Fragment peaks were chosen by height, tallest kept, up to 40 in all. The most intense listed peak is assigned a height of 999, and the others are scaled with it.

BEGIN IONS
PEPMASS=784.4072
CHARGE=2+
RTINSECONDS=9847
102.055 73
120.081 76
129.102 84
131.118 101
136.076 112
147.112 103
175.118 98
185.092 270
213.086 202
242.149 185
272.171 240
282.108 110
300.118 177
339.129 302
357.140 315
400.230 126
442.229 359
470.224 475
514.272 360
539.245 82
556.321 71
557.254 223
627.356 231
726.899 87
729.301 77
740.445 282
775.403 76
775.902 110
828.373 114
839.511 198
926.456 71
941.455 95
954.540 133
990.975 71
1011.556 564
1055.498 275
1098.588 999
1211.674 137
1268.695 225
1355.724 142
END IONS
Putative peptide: DPSGLSGDVLINGAPR - confident
Chemical formula: C66H110N20O24 | Precursor mass error: -0.2 ppm | Matched intensity: 85% | Residues the ladder does not order: G13-A14
Marked peaks: 1098.588 = y11, 1011.556 = y10, 470.224 = b5, 514.272 = y5, 442.229 = a5, 357.140 = b4, 339.129 = b4-H2O, 740.445 = y7, 185.092 = a2, 272.171 = y2, 627.356 = y6, 1268.695 = y13, 557.254 = b6, 213.086 = b2, 839.511 = y8, 300.118 = b3, 1355.724 = y14, 1211.674 = y12, 954.540 = y9, 400.230 = y4, 828.373 = b9, 775.902 = precursor-H2O++ isotope, 282.108 = b3-H2O, 175.118 = y1, 941.455 = b10, 726.899 = y15++, 539.245 = b6-H2O, 729.301 = b8, 775.403 = precursor-H2O++

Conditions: The sample was sourced from Homo sapiens. The sample: material: cell line; strain: 59M. Proteins were proteolysed with trypsin. The fragments were produced by HCD.